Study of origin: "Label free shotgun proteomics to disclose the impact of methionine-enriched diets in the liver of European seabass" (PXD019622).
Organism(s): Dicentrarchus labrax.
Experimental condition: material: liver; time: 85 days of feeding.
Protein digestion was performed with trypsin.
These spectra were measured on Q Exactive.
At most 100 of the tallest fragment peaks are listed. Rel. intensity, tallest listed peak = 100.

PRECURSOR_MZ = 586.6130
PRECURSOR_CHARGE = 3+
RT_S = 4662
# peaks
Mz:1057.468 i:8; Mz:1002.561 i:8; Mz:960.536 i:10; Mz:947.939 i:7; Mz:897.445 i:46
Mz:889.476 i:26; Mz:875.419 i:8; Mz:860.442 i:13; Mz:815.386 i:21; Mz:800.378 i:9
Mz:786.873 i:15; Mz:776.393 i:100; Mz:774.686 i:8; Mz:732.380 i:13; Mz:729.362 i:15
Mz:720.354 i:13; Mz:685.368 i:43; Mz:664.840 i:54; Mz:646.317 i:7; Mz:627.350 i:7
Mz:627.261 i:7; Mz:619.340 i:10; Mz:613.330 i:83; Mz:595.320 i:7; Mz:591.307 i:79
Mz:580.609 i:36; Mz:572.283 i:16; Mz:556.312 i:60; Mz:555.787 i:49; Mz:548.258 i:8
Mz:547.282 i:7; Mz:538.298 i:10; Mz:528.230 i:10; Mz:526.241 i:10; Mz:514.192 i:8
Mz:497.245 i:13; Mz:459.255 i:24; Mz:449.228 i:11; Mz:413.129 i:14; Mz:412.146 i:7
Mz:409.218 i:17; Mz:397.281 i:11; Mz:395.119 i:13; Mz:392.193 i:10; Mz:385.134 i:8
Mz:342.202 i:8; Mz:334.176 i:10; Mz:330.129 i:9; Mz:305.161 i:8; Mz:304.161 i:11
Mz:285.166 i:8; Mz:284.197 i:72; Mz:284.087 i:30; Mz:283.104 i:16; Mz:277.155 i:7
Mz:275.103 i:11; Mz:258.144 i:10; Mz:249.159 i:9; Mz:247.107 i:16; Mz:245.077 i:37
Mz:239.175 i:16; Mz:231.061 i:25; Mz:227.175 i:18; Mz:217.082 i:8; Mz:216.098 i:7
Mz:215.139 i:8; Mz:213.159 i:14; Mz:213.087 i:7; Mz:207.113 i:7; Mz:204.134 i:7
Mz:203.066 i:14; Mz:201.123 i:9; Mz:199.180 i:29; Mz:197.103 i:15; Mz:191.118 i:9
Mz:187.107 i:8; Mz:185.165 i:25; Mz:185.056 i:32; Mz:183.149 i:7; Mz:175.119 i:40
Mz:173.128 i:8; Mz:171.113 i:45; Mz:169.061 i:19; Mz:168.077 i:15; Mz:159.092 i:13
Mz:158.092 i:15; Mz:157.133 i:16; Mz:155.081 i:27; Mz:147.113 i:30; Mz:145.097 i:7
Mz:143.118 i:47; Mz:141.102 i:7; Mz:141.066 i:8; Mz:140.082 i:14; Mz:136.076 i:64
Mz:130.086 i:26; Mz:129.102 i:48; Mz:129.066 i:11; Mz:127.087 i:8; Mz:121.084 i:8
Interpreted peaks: [(175.119, "y1 +R"), (409.218, "y3 +SF"), (572.283, "y4 +Y"), (685.368, "y5 +L"), (897.445, "y7 +PD"), (449.228, "y7++"), (555.787, "y9++ +GR"), (591.307, "y10++ +A"), (664.840, "y11++ +F"), (729.362, "y12++ +E"), (786.873, "y13++ +D"), (815.386, "y14++ +G"), (305.161, "y2-NH3"), (392.193, "y3-NH3"), (720.354, "y12-H2O++"), (168.077, "b2-H2O"), (169.061, "b2-NH3"), (283.104, "b3-H2O"), (284.087, "b3-NH3"), (412.146, "b4-H2O"), (413.129, "b4-NH3"), (528.230, "b10-H2O++"), (158.092, "a2"), (580.609, "precursor-H2O+++"), (285.166, "AGR internal"), (136.076, "imm(Y)")]
Best candidate: QGDEFAGRPDLYSFR
Match probability: 0.99
Bond coverage: 11 of 14
Observed mass: 1756.817 Da
Residues whose order the peaks leave open: G7-R8, P9-D10, S13-F14